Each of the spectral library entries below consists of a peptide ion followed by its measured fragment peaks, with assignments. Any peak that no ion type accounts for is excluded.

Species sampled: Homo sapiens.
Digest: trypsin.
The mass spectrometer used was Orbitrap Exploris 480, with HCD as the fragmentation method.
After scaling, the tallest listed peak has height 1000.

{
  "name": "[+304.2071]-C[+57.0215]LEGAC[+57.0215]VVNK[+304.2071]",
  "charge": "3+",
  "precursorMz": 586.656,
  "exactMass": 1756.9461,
  "peakList": [[187.071, 45, "int EG"], [232.111, 221, "int C[+57.0215]V-CO"], [243.134, 52, "int LE"], [260.106, 84, "int C[+57.0215]V"], [289.097, 38, "int GAC[+57.0215]"], [305.214, 383, "cleaved tag"], [437.251, 42, "a1"], [451.320, 721, "y1"], [465.245, 677, "b1"], [548.336, 150, "y2-NH3"], [550.335, 83, "a2"], [565.362, 1000, "y2"], [578.329, 520, "b2"], [647.405, 67, "y3-NH3"], [664.431, 533, "y3"], [679.376, 53, "a3"], [707.371, 553, "b3"], [746.380, 60, "b4-H2O"], [763.500, 106, "y4"], [764.393, 781, "b4"], [807.435, 226, "a5"], [835.430, 777, "b5"], [967.466, 149, "a6"], [995.460, 321, "b6"]]
}
Match probability: 99%

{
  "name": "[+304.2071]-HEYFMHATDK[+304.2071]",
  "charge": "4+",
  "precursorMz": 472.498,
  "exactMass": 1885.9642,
  "peakList": [[110.071, 1000, "imm. H"], [120.081, 165, "imm. F"], [136.076, 217, "imm. Y"], [181.108, 24, "int HA-CO"], [209.103, 55, "int HA"], [221.640, 128, "b1++"], [265.118, 21, "int EY-CO"], [269.107, 36, "int MH"], [286.162, 170, "b2++"], [293.113, 26, "int EY"], [305.214, 200, "cleaved tag"], [367.693, 259, "b3++"], [414.279, 68, "a1"], [416.174, 31, "int FMH"], [432.223, 23, "b4-H2O++"], [441.227, 115, "b4++"], [442.273, 170, "b1"], [451.320, 191, "y1"], [566.346, 97, "y2"], [571.316, 137, "b2"], [667.395, 92, "y3"], [734.379, 97, "b3"], [738.432, 67, "y4"], [881.446, 77, "b4"], [1012.487, 45, "b5"]]
}
Match probability: 99%

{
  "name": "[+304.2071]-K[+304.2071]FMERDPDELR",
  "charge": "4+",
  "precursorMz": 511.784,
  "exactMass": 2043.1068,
  "peakList": [[112.087, 139, "imm. R-NH3"], [120.081, 166, "imm. F"], [158.092, 150, "y1-NH3"], [175.119, 732, "y1"], [213.087, 74, "int DP"], [271.177, 103, "y2-NH3"], [288.203, 732, "y2"], [305.215, 157, "cleaved tag"], [342.129, 81, "int PDE"], [369.262, 114, "b1++"], [399.235, 72, "y3-H2O"], [417.246, 451, "y3"], [434.257, 109, "b5+++"], [442.796, 129, "b2++"], [450.730, 64, "y7++"], [508.315, 66, "b3++"], [532.271, 53, "y4"], [543.296, 94, "b8+++"], [572.836, 51, "b4++"], [586.310, 50, "b9+++"], [612.298, 52, "y5-NH3"], [629.325, 1000, "y5"], [744.352, 66, "y6"], [1290.581, 45, "y10-NH3"]]
}
Match probability: 99%

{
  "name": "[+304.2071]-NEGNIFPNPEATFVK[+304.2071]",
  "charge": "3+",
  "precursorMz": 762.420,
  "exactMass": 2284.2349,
  "peakList": [[120.081, 604, "imm. F"], [173.092, 24, "int AT"], [184.108, 97, "int PN-CO"], [199.107, 171, "int PE-CO"], [212.103, 384, "int PN"], [227.102, 312, "int PE"], [245.128, 24, "int FP"], [298.139, 207, "int PEA"], [305.214, 97, "cleaved tag"], [359.171, 30, "int FPN"], [399.186, 58, "int PEAT"], [419.257, 111, "b1"], [438.198, 57, "int PNPE"], [451.319, 593, "y1"], [548.299, 105, "b2"], [550.388, 467, "y2"], [605.321, 114, "b3"], [691.369, 99, "a4"], [697.456, 190, "y3"], [702.338, 24, "b4-NH3"], [719.364, 1000, "b4"], [798.504, 147, "y4"], [804.453, 188, "a5"], [832.447, 507, "b5"], [869.541, 105, "y5"], [951.522, 82, "a6"], [962.490, 33, "b6-NH3"], [979.516, 330, "b6"], [1095.639, 51, "y7"], [1096.640, 57, "y7 M+1"], [1190.611, 53, "b8"], [1191.614, 60, "b8 M+1"]]
}
Match probability: 99%

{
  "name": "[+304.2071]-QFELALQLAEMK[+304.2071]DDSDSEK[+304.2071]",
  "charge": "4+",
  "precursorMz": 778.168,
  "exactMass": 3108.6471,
  "peakList": [[120.081, 634, "imm. F"], [305.215, 370, "cleaved tag"], [433.272, 150, "b1"], [451.320, 1000, "y1"], [580.363, 71, "y2"], [667.394, 94, "y3"], [709.384, 488, "b3"], [822.468, 238, "b4"], [893.507, 383, "b5"], [1006.589, 85, "b6"], [1134.648, 66, "b7"]]
}
Match probability: 99%